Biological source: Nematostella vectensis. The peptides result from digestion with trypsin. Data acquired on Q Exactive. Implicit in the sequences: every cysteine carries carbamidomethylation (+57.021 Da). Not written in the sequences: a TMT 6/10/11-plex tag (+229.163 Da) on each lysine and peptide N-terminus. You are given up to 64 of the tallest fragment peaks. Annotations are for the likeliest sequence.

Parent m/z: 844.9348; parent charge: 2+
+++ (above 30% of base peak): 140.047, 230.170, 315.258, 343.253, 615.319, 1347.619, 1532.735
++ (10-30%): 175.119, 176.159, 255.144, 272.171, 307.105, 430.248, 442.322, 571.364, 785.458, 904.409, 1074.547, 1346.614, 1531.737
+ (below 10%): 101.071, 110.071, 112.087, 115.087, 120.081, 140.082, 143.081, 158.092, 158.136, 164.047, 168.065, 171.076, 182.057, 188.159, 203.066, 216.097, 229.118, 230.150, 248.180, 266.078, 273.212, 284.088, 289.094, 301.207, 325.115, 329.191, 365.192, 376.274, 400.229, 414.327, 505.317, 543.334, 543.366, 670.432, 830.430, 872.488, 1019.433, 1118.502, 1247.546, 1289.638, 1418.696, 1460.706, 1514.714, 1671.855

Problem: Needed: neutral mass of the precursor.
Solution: Subtract 1.00728 from the m/z and multiply the result by 2: 1687.855 Da.

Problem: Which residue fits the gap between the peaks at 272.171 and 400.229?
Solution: For a gap of 128.058, the match is glutamine (Q), with residue mass 128.059.

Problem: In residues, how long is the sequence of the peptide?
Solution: Peptide length = 13 residues.

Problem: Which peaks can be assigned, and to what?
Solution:
y1	175.12
y2	272.17
y3	400.23
y5	615.32
y8	904.41
y9	1019.43
y10	1118.50
y11	1247.55
y12	1346.61
b1	343.25
b2	442.32
b3	571.36
b4	670.43
b5	785.46
b6	872.49
b8	1074.55
b10	1289.64
y1-NH3	158.09
y2-NH3	255.14
a1	315.26
a2	414.33
a3	543.37
internal-DS	203.07
internal-SQ	216.10
internal-VE	229.12
immonium Q	101.07
immonium R-NH3	112.09
intact tag	230.17

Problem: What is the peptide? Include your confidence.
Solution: {"IVEVDSSN(deam)SQQPR": 0.99}

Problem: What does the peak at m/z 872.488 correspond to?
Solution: You are looking at b6 at m/z 872.488, which corresponds to the first 6 residues (IVEVDS), charge 1+.